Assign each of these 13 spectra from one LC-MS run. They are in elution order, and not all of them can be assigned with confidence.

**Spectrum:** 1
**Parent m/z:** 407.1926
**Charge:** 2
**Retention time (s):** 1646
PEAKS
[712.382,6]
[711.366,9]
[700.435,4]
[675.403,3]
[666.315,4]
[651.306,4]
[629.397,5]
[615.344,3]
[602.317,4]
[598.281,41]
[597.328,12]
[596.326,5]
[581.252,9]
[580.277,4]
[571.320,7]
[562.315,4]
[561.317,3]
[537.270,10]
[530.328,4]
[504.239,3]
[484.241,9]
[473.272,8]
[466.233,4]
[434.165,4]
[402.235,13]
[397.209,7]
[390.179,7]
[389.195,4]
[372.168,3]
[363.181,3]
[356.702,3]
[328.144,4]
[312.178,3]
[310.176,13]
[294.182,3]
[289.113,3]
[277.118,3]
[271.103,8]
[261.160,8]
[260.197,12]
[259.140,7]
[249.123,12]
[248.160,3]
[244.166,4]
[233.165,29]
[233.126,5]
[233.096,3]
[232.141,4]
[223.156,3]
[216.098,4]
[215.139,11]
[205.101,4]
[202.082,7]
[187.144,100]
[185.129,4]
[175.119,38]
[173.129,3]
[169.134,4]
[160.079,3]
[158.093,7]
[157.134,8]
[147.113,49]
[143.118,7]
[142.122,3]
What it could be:
1) FEAAM[Oxidation]TK - probable
Calculated mass: 812.3738 Da | Explained intensity: 19% | Bond coverage: 5 of 6
Assignments:
147.113 → y1
248.160 → y2
249.123 → a2
277.118 → b2
402.235 → y4-CH4SO
466.233 → y4
473.272 → y5-CH4SO
537.270 → y5
602.317 → y6-CH4SO
666.315 → y6

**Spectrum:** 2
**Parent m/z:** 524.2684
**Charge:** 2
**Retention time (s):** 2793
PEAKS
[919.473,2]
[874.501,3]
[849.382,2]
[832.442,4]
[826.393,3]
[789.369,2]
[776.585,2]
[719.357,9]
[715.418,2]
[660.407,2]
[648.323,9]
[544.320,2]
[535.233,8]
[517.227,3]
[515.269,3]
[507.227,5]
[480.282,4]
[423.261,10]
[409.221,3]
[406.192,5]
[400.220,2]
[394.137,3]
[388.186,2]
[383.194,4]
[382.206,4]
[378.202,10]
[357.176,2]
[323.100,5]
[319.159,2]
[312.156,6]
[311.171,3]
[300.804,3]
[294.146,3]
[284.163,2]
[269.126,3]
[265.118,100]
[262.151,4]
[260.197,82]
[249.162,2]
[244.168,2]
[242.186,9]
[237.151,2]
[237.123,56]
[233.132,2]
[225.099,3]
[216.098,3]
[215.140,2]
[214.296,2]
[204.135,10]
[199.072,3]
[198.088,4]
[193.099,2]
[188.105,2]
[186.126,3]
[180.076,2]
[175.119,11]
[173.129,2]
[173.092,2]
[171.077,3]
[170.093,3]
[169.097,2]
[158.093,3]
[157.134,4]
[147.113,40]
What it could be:
1) QSLAIESDGK - secure
Calculated mass: 1046.5244 Da | Explained intensity: 27% | Bond coverage: 9 of 9 | From protein: Phosphatidylcholine transfer protein (Pctp, P53809) | Species: Rattus norvegicus
Assignments:
147.113 → y1
186.126 → y2-H2O
188.105 → a2
198.088 → b2-H2O
199.072 → b2-NH3
204.135 → y2
216.098 → b2
311.171 → b3-H2O
312.156 → b3-NH3
319.159 → y3
382.206 → b4-H2O
383.194 → b4-NH3
388.186 → y4-H2O
400.220 → b4
406.192 → y4
515.269 → parent-H2O++
517.227 → y5-H2O
535.233 → y5
648.323 → y6
719.357 → y7
826.393 → b8-H2O
832.442 → y8
919.473 → y9

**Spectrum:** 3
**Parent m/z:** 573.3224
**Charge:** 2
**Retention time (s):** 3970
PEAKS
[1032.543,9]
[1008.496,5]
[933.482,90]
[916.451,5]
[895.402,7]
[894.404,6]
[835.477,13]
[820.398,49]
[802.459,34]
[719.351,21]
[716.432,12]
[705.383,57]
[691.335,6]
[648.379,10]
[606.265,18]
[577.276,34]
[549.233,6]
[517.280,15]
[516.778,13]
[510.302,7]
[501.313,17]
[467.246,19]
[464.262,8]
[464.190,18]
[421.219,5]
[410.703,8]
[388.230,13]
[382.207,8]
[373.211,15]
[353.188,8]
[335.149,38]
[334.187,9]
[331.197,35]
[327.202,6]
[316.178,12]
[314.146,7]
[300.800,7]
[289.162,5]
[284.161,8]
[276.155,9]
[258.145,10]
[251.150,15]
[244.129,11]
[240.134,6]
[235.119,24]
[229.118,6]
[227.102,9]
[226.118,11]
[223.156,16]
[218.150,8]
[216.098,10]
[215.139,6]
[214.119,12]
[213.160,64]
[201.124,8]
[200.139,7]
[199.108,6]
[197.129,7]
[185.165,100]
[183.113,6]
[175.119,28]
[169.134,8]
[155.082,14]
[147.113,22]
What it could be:
1) IVLDKLEC[Carbamidomethyl]R - secure
Calculated mass: 1144.6274 Da | Explained intensity: 48% | Bond coverage: 8 of 8 | From protein: GTP cyclohydrolase 1 feedback regulatory protein (Gchfr, P70552) | Species: Rattus norvegicus
Assignments:
175.119 → y1
185.165 → a2
201.124 → LD-CO internal
213.160 → b2
229.118 → LD internal
244.129 → DK internal
335.149 → y2
353.188 → y5++
410.703 → y6++
464.190 → y3
467.246 → y7++
516.778 → y8++
517.280 → y8++ iso1
577.276 → y4
820.398 → y6
916.451 → y7-NH3
933.482 → y7
1032.543 → y8

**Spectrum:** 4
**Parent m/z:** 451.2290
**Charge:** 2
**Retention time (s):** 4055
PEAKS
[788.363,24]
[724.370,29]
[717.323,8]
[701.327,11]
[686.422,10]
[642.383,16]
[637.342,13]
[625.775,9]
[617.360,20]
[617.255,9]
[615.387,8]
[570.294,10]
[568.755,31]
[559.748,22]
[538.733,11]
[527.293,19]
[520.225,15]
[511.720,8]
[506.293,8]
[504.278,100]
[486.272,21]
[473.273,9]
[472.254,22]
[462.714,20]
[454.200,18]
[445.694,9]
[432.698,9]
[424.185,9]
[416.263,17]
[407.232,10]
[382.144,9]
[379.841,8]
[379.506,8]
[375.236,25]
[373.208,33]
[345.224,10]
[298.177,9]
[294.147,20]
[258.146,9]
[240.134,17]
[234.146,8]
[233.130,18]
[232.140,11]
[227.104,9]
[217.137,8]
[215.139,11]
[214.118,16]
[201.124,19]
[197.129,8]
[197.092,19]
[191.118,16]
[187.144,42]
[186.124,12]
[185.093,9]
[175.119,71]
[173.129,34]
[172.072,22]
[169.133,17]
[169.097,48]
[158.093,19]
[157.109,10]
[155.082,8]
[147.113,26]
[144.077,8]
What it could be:
1) ISMYLM[Oxidation]K - probable
Calculated mass: 900.4449 Da | Explained intensity: 17% | Bond coverage: 6 of 6 | From protein: Sulfide:quinone oxidoreductase, mitochondrial (Sqor, A0A9K3Y7D1) | Species: Rattus norvegicus
Assignments:
147.113 → y1
173.129 → a2
201.124 → b2
294.147 → y2
407.232 → y3
506.293 → y4-CH4SO
570.294 → y4
701.327 → y5
724.370 → y6-CH4SO
788.363 → y6

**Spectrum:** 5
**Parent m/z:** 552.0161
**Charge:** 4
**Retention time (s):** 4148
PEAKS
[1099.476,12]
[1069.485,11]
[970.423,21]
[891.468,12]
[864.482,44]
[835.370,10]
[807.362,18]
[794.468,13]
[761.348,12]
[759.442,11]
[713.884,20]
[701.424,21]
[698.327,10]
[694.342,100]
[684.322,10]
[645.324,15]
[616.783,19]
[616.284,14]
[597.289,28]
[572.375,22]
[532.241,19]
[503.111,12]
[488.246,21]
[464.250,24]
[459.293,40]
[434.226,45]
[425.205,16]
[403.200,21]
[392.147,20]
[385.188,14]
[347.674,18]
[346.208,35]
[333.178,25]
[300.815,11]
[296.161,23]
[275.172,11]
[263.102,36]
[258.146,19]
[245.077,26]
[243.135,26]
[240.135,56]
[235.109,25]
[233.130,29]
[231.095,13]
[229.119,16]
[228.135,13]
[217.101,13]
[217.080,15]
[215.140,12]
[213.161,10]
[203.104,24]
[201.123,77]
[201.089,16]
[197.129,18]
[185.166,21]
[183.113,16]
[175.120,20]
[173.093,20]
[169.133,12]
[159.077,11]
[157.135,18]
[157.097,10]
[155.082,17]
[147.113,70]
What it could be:
1) EALEYKDREDYVPYTGEK - probable
Calculated mass: 2204.0273 Da | Explained intensity: 29% | Bond coverage: 7 of 17 | From protein: Tropomodulin 3 (Tmod3, F7F0R0) | Species: Rattus norvegicus
Assignments:
147.113 → y1
173.093 → a2
201.089 → b2
258.146 → y2-H2O
296.161 → b3-H2O
333.178 → y3
347.674 → y6++
425.205 → b7++
434.226 → y4
597.289 → y5
616.284 → b10-H2O++
616.783 → b10-NH3++
694.342 → y6

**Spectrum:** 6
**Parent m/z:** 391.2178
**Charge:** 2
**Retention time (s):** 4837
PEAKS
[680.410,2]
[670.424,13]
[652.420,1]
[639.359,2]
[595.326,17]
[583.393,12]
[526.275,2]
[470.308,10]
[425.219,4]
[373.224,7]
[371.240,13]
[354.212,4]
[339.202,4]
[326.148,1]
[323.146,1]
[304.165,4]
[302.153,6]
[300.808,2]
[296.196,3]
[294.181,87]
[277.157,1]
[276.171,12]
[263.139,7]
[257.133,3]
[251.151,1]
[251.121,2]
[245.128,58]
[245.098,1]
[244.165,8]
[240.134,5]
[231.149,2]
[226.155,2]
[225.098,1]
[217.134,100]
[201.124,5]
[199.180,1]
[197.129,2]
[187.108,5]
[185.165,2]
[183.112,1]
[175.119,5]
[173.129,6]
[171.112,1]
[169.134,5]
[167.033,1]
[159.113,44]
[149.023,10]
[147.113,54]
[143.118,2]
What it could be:
1) SVGLMFK - probable
Calculated mass: 780.4204 Da | Explained intensity: 43% | Bond coverage: 4 of 6 | From protein: Sterol 26-hydroxylase, mitochondrial (Cyp27a1, P17178) | Species: Rattus norvegicus
Assignments:
147.113 → y1
159.113 → a2
187.108 → b2
276.171 → y2-H2O
277.157 → y2-NH3
294.181 → y2
302.153 → GLM internal
339.202 → b4-H2O
425.219 → y3
595.326 → y5

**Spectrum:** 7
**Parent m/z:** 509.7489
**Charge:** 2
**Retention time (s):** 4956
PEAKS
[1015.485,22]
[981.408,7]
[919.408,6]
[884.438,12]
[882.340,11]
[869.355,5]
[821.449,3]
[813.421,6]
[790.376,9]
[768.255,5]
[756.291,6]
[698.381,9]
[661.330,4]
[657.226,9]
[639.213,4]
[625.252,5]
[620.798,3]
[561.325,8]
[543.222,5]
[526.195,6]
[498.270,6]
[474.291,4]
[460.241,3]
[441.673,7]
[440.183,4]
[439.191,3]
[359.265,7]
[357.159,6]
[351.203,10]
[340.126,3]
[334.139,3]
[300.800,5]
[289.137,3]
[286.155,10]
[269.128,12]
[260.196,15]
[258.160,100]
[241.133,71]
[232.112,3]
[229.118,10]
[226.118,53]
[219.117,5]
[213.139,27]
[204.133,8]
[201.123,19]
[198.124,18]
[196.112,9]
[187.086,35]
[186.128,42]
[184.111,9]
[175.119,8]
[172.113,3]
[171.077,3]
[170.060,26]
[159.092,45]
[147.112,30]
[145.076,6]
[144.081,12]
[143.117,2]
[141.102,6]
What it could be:
1) VEEYFFGK - probable
Calculated mass: 1017.4807 Da | Explained intensity: 13% | Bond coverage: 7 of 7 | From protein: Endoplasmic reticulum aminopeptidase 1 (Erap1, Q9JJ22) | Species: Rattus norvegicus
Assignments:
147.112 → y1
201.123 → a2
204.133 → y2
229.118 → b2
351.203 → y3
498.270 → y4
661.330 → y5
790.376 → y6
919.408 → y7
Likely also present: WVPQMADHSDVLK, charge 3, m/z 509.25; its peaks: y2 260.196, b2 286.155, y3 359.265, y4 474.291, y5 561.325, y6 698.381, y9 1015.485

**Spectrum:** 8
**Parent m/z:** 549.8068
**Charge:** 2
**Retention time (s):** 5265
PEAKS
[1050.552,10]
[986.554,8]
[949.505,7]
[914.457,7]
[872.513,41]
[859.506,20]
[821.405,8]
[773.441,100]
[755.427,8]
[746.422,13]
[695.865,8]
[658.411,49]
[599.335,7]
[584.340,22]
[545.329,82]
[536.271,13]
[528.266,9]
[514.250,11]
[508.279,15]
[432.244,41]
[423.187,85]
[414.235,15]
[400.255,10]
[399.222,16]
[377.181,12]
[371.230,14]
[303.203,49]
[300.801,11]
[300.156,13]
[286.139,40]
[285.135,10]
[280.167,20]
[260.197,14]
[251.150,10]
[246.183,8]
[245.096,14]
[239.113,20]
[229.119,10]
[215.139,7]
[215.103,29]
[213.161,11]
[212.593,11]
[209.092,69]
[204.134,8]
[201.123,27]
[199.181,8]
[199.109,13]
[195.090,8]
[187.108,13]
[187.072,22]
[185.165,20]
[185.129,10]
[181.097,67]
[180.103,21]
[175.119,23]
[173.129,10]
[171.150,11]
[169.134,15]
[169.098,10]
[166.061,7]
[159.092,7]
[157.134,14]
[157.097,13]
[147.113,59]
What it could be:
1) EPVDIIEGVK - secure
Calculated mass: 1097.5968 Da | Explained intensity: 60% | Bond coverage: 8 of 9
Assignments:
147.113 → y1
157.097 → GV internal
187.072 → EG internal
187.108 → VD-CO internal
199.109 → a2
201.123 → DI-CO internal
209.092 → b2-H2O
215.103 → VD internal
229.119 → DI internal
246.183 → y2
286.139 → EGV internal
300.156 → IEG internal
303.203 → y3
399.222 → IEGV internal
414.235 → y4-H2O
423.187 → b4-H2O
432.244 → y4
536.271 → b5-H2O
545.329 → y5
658.411 → y6
755.427 → y7-H2O
773.441 → y7
872.513 → y8

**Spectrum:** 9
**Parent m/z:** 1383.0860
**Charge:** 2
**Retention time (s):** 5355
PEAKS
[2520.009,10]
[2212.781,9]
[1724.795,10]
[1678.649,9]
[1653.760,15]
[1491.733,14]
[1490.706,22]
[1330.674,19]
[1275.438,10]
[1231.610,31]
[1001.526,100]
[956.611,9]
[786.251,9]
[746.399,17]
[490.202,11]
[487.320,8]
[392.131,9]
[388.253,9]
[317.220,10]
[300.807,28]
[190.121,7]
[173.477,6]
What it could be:
1) MTEQPM[Oxidation]M[Oxidation]C[Carbamidomethyl]AYC[Carbamidomethyl]VTEPSAGSDVAGIK - uncertain
2) M[Oxidation]TEQPM[Oxidation]MC[Carbamidomethyl]AYC[Carbamidomethyl]VTEPSAGSDVAGIK - outside chance
3) M[Oxidation]TEQPMM[Oxidation]C[Carbamidomethyl]AYC[Carbamidomethyl]VTEPSAGSDVAGIK - outside chance
From protein: Medium-chain specific acyl-CoA dehydrogenase, mitochondrial (Acadm, P08503) | Species: Rattus norvegicus
Assignments (best match):
317.220 → y3
388.253 → y4
392.131 → PM[Oxidation]M[Oxidation] internal
487.320 → y5
490.202 → b4
746.399 → y8
1001.526 → y11
1231.610 → y13
1275.438 → b10
1330.674 → y14
1490.706 → y15
1653.760 → y16
1724.795 → y17

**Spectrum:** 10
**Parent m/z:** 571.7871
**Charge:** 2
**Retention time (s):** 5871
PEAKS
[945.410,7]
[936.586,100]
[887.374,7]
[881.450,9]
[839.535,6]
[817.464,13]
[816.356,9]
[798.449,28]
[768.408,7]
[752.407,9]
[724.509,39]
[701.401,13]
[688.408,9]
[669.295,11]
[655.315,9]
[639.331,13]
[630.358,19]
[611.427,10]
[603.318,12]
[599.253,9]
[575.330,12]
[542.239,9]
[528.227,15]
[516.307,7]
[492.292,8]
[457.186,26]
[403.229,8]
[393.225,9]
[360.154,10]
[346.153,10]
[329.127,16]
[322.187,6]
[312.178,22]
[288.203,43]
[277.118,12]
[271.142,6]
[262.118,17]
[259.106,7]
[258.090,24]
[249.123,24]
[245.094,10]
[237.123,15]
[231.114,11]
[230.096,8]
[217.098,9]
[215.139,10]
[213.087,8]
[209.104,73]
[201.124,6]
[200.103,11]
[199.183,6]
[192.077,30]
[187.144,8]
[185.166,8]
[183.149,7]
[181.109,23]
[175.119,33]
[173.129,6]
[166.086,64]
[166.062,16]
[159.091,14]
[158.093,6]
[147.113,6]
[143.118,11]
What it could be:
1) FNELM[Oxidation]VAFR - probable
Calculated mass: 1141.5590 Da | Explained intensity: 13% | Bond coverage: 7 of 8 | From protein: NADPH-dependent 3-demethoxyubiquinone 3-hydroxylase, mitochondrial (Coq7, Q63619) | Species: Rattus norvegicus
Assignments:
158.093 → y1-NH3
175.119 → y1
245.094 → b2-NH3
262.118 → b2
322.187 → y2
393.225 → y3
492.292 → y4
575.330 → y5-CH4SO
639.331 → y5
752.407 → y6
881.450 → y7

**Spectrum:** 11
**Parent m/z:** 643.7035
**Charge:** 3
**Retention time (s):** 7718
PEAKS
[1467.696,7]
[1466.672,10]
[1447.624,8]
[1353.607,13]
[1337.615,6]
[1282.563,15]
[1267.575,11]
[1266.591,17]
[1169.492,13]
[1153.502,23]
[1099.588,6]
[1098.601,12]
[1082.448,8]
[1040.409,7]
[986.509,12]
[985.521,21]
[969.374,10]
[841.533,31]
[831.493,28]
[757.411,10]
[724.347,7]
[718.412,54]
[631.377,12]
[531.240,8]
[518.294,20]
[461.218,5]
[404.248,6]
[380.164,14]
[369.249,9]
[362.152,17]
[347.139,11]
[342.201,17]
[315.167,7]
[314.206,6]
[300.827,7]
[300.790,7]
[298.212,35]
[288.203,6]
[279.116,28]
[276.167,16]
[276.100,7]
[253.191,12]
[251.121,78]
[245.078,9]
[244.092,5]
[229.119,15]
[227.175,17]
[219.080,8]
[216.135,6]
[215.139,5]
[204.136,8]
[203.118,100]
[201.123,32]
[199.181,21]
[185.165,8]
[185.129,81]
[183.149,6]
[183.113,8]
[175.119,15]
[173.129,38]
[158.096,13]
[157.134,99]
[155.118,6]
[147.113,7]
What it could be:
1) IDLLSKDEALISINSLGK - secure
Calculated mass: 1928.0830 Da | Explained intensity: 24% | Bond coverage: 10 of 17 | From protein: Glucosidase, alpha; neutral C (Ganc, D4A7G5) | Species: Rattus norvegicus
Assignments:
147.113 → y1
201.123 → a2
204.136 → y2
229.119 → b2
298.212 → ALI internal
314.206 → a3
315.167 → SIN internal
342.201 → b3
404.248 → y4
518.294 → y5
631.377 → y6
718.412 → y7
831.493 → y8
985.521 → b9
1098.601 → b10

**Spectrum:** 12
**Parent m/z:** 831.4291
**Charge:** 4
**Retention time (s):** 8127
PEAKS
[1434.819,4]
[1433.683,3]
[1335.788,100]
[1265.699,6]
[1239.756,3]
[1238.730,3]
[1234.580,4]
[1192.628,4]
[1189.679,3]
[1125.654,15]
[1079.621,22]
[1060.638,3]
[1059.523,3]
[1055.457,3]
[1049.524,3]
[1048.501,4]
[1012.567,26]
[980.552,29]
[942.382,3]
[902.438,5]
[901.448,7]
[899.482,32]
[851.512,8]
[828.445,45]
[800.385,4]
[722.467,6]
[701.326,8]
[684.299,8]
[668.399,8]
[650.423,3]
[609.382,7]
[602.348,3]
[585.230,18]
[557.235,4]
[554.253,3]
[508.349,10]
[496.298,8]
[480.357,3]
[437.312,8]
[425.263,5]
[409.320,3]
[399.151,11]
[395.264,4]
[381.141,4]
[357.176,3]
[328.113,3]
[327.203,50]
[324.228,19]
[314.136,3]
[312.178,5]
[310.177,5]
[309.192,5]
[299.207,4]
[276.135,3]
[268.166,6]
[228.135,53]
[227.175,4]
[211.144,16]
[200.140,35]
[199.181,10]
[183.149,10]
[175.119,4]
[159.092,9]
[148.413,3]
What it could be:
1) LLGGLDM[Oxidation]LILNHITQTTM[Oxidation]SLFHDDIHSVR - uncertain
Assignments:
175.119 → y1
199.181 → a2
227.175 → b2

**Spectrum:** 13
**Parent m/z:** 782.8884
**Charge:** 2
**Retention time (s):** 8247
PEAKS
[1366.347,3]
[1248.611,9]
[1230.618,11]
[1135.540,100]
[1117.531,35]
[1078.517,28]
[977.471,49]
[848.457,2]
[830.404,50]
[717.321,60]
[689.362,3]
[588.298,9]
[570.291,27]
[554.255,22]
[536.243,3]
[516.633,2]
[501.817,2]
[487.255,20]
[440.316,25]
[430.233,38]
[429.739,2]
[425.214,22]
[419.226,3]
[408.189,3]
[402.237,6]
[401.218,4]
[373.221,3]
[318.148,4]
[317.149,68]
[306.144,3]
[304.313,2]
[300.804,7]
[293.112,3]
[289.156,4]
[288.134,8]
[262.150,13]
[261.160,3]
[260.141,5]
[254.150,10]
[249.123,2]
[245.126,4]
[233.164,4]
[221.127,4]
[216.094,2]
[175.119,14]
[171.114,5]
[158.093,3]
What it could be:
1) GGTTLGPGASKTC[Carbamidomethyl]ETK - probable
Calculated mass: 1563.7563 Da | Explained intensity: 45% | Bond coverage: 4 of 15
Assignments:
171.114 → LG internal
216.094 → b3
317.149 → b4
402.237 → a5
430.233 → b5
487.255 → b6
1078.517 → y10
1117.531 → y11-H2O
1135.540 → y11
1230.618 → y12-H2O
1248.611 → y12

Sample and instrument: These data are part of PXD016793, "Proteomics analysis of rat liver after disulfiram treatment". The sample was prepared from Rattus norvegicus. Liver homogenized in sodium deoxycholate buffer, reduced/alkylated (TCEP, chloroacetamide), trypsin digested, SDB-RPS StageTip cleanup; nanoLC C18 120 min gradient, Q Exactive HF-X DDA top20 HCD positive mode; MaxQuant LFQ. Recorded for this sample: strain: Sprague-Dawley; material: liver; treatment: none (standard diet alone); dose: 0 mg/kg body weight; medium: standard diet; time: 12 weeks. The enzyme used for digestion was trypsin. Dissociation method: HCD.